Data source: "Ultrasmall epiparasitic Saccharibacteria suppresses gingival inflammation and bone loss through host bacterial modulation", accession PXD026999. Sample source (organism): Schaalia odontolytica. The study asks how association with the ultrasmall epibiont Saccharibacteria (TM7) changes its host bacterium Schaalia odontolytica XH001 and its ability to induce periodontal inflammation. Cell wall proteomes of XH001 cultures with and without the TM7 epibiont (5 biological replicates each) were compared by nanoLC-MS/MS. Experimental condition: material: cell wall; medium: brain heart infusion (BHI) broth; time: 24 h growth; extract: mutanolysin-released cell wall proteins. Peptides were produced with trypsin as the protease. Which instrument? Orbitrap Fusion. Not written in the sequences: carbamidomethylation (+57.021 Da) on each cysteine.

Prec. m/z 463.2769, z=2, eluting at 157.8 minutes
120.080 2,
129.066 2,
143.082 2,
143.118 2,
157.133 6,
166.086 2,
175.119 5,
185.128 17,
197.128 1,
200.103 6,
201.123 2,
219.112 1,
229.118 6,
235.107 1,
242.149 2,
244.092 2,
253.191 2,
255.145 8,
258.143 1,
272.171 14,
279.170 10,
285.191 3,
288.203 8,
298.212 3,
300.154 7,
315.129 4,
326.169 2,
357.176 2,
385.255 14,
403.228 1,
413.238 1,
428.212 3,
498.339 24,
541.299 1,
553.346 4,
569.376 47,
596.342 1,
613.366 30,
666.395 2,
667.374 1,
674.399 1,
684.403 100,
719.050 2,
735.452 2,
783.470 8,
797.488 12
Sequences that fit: {"GAIDALIPR": "very high, 99%"}
Formula: C41H72N12O12 | Theoretical neutral mass: 924.5393 Da | Precursor error: -0.0 ppm | Explained intensity: 75% | Bonds covered: 7 of 8 | From protein: Gamma-glutamyl phosphate reductase (proA, A0A857A9H3) | Position in protein: 197-205 | Order not fixed by the main ion series: G1-A2
What each peak is:
684.40,y6
569.38,y5
498.34,y4
185.13,int(AI)
385.26,y3
272.17,y2
797.49,y7
255.15,y2-NH3
300.15,int(AID)
229.12,int(ID)
157.13,int(AI-CO)
175.12,y1
428.21,b5
285.19,y5^2
298.21,int(ALI)
357.18,b4
129.07,b2
666.40,y6-H2O
242.15,b3
201.12,int(ID-CO)
413.24,int(IDAL)
667.37,y6-NH3
541.30,b6